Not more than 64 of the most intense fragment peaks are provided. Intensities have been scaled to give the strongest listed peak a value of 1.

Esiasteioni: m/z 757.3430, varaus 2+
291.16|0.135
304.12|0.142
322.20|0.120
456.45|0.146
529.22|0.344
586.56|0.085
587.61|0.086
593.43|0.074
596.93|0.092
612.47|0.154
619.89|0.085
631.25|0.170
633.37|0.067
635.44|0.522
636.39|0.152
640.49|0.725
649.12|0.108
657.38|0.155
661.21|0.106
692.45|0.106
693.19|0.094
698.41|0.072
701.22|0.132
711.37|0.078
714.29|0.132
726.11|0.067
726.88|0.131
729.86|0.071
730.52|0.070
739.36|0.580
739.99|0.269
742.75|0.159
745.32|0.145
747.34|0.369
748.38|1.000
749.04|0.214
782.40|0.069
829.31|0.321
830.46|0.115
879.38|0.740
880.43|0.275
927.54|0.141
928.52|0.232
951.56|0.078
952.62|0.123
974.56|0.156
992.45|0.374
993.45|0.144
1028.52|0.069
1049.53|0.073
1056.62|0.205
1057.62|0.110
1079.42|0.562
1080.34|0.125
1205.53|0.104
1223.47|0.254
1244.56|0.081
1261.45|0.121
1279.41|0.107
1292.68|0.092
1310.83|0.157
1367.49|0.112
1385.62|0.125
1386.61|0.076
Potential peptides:
1) SFSLSYGDGSTVSGK + a sodium ion in place of a proton (+21.982 Da) (site open) (prob. 90%)
Fragment matches:
291.16|0.135 y(3)
304.12|0.142 b(3)-H2O
322.20|0.120 b(3)
456.45|0.146 n/a
529.22|0.344 n/a
586.56|0.085 n/a
587.61|0.086 n/a
593.43|0.074 n/a
596.93|0.092 y(12)++
612.47|0.154 n/a
619.89|0.085 n/a
631.25|0.170 n/a
633.37|0.067 n/a
635.44|0.522 y(7)
636.39|0.152 y(7) isotope
640.49|0.725 y(13)++
649.12|0.108 n/a
657.38|0.155 a(6)
661.21|0.106 n/a
692.45|0.106 n/a
693.19|0.094 n/a
698.41|0.072 n/a
701.22|0.132 n/a
711.37|0.078 n/a
714.29|0.132 n/a
726.11|0.067 n/a
726.88|0.131 n/a
729.86|0.071 n/a
730.52|0.070 n/a
739.36|0.580 n/a
739.99|0.269 n/a
742.75|0.159 n/a
745.32|0.145 n/a
747.34|0.369 n/a
748.38|1.000 precursor-H2O++
749.04|0.214 n/a
782.40|0.069 n/a
829.31|0.321 y(9)
830.46|0.115 y(9) isotope
879.38|0.740 b(8)
880.43|0.275 b(8) isotope
927.54|0.141 n/a
928.52|0.232 n/a
951.56|0.078 n/a
952.62|0.123 n/a
974.56|0.156 n/a
992.45|0.374 y(10)
993.45|0.144 y(10) isotope
1028.52|0.069 n/a
1049.53|0.073 n/a
1056.62|0.205 n/a
1057.62|0.110 n/a
1079.42|0.562 y(11)
1080.34|0.125 y(11) isotope
1205.53|0.104 b(12)-H2O
1223.47|0.254 b(12)
1244.56|0.081 n/a
1261.45|0.121 n/a
1279.41|0.107 y(13)
1292.68|0.092 b(13)-H2O
1310.83|0.157 n/a
1367.49|0.112 b(14)
1385.62|0.125 n/a
1386.61|0.076 n/a

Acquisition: Species sampled: Serendipita vermifera MAFF 305830. Sample conditions: method: 2D LC-MS/MS, LTQ Orbitrap. Digestion enzyme: trypsin. Fragment m/z values are accurate only to about 0.5.